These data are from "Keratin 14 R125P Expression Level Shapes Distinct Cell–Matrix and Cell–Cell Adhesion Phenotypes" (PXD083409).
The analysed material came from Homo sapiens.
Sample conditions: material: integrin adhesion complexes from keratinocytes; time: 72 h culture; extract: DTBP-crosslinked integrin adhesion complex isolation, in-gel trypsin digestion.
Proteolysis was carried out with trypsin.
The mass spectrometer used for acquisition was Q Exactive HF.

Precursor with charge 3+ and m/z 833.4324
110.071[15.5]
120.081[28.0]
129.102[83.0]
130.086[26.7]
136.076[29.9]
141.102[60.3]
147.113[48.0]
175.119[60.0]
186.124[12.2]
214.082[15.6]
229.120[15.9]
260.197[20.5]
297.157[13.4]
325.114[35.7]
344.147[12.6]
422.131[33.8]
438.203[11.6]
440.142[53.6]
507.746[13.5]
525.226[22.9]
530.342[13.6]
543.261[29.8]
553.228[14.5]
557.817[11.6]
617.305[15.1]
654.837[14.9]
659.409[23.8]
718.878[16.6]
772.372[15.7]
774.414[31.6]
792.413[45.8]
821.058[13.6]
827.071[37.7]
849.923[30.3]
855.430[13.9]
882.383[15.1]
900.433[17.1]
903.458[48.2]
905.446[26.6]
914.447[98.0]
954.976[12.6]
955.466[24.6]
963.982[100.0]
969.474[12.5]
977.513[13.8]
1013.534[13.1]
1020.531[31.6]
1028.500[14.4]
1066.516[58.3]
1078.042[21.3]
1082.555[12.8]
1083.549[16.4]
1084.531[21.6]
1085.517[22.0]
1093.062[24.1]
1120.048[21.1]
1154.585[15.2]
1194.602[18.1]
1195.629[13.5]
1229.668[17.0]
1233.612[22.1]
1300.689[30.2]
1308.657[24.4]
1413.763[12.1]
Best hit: K[Carbamidomethyl]QC[Carbamidomethyl]ANLQNAIADAEQRGELALK, probability 80%; [Carbamidomethyl]-KQC[Carbamidomethyl]ANLQNAIADAEQRGELALK, probability 10%
Species: Homo sapiens
Annotation for the first candidate: y1 = 147.113, y2 = 260.197, y10(2+) = 557.817, y11 = 1229.668, y12 = 1300.689, y13 = 1413.763, y18(2+) = 977.513, y20(2+) = 1093.062, b6 = 772.372, b7 = 900.433, b8(2+) = 507.746, b9 = 1085.517, b9(2+) = 543.261, b19(2+) = 1084.531, b20(2+) = 1120.048, y1-18 = 129.102, y1-17 = 130.086, y16-17(2+) = 855.430, b2-17 = 297.157